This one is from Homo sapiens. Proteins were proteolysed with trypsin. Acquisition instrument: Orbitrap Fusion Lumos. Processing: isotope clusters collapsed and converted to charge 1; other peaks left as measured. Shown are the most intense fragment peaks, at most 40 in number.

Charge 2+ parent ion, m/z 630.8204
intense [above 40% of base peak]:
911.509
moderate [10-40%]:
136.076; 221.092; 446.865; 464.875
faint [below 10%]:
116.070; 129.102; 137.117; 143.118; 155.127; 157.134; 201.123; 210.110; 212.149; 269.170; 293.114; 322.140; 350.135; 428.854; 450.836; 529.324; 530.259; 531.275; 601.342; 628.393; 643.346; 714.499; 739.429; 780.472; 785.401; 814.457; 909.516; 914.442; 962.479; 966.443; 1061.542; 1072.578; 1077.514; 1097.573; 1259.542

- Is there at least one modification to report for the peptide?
  Yes. Reportable: a heavy SILAC label on K11.

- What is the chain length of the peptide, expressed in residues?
  The peptide has 11 residues.

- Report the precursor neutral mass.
  Subtract 1.00728 from the m/z and multiply the result by 2: 1259.626 Da.

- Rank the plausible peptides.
  YGEPGEVFINK(+8) - high, 99%

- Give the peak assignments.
  911.509: y8, 136.076: Imm-Y, 221.092: b2, 350.135: b3, 529.324: y4, 814.457: y7, 1097.573: y10, 269.170: y2, 137.117: y1-18, 530.259: internal PGEVF, 628.393: y5, 643.346: internal PGEVFI, 739.429: y6-18, 155.127: y1, 322.140: a3